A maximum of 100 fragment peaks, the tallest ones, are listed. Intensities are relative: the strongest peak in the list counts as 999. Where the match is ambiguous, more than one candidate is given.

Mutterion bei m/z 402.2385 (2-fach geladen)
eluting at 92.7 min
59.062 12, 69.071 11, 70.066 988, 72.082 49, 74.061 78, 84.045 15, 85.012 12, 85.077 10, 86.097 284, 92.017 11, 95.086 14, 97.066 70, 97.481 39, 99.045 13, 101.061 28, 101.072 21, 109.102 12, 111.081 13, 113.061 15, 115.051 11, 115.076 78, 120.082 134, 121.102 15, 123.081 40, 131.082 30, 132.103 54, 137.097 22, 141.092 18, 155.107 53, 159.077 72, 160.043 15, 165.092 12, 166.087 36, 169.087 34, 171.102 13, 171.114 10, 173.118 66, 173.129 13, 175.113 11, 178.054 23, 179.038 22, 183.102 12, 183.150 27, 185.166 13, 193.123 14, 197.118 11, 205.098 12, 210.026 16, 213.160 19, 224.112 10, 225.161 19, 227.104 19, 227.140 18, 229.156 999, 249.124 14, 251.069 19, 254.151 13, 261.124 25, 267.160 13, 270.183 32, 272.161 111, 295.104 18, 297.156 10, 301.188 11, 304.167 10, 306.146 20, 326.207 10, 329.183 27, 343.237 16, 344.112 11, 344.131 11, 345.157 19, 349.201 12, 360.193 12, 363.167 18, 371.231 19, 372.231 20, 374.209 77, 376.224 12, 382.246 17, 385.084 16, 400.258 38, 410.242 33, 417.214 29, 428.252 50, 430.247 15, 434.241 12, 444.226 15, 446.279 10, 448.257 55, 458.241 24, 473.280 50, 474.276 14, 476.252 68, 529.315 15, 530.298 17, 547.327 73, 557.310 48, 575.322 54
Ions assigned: {"132.103": "y1+ +I", "229.156": "y2+ +P", "376.224": "y3+ +F", "159.077": "b2+ +TG", "272.161": "b3+ +L", "371.231": "b4+ +V", "428.252": "b5+ +G", "575.322": "b6+ +F", "254.151": "b3-H2O+", "410.242": "b5-H2O+", "557.310": "b6-H2O+", "74.061": "a1+", "131.082": "a2+", "343.237": "a4+", "400.258": "a5+", "547.327": "a6+", "171.114": "int GL", "185.166": "int LV-CO", "205.098": "int GF", "213.160": "int LV", "270.183": "int GLV", "304.167": "int VGF", "70.066": "imm P", "72.082": "imm V", "86.097": "imm L/I", "120.082": "imm F"}
Sequence: TGLVGFPI, near certain
Mods: none
Molecular formula: C39H62N8O10
Intensity explained: 67%
Cleavages seen: 6 of 7
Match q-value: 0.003
Neutral mass: 802.462 Da
Termini: one end was not made by the enzyme

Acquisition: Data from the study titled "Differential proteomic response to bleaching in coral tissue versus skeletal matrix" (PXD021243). Sample details: organism: Montipora capitata; material: skeletal matrix; treatment: non-bleached. Proteolysis: trypsin. Acquired on Q Exactive with HCD.